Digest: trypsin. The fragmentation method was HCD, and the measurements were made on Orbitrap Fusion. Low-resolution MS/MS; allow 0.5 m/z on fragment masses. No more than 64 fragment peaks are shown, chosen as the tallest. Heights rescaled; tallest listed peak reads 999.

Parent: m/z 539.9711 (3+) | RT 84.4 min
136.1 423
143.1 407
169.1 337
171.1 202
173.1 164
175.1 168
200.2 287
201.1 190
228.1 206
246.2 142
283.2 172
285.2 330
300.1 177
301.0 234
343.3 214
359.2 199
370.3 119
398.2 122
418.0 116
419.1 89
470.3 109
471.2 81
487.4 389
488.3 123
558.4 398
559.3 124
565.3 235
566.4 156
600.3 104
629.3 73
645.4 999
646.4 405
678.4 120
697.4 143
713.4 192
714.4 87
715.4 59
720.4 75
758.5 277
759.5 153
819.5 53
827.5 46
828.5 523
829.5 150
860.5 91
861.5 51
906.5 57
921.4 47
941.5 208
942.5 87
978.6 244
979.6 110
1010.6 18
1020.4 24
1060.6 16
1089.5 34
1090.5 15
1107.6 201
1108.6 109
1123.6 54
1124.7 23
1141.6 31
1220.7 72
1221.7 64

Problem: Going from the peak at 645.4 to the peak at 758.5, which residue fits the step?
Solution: It works out to 113.1, which fits leucine or isoleucine (L/I) (residue mass 113.1).

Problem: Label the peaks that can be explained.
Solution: 175.1 = y1+ +R; 246.2 = y2+ +A; 359.2 = y3+ +L; 487.4 = y4+ +Q; 558.4 = y5+ +A; 645.4 = y6+ +S; 758.5 = y7+ +L; 921.4 = y8+ +Y; 978.6 = y9+ +G; 1107.6 = y10+ +E; 1220.7 = y11+ +I; 171.1 = b2+ +AV; 285.2 = b3+ +N; 398.2 = b4+ +I; 697.4 = b7+ +IEG; 860.5 = b8+ +Y; 1060.6 = b10+ +LS; 228.1 = y2-H2O+; 470.3 = y4-NH3+; 713.4 = b14-H2O++; 143.1 = a2+; 370.3 = a4+; 136.1 = immonium Y; 488.3 = y4+ isotope; 559.3 = y5+ isotope; 646.4 = y6+ isotope; 759.5 = y7+ isotope; 861.5 = b8+ isotope; 979.6 = y9+ isotope; 1108.6 = y10+ isotope; 1221.7 = y11+ isotope

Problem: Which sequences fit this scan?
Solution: AVNIIEGYLSAQLAR (confidence 0.99)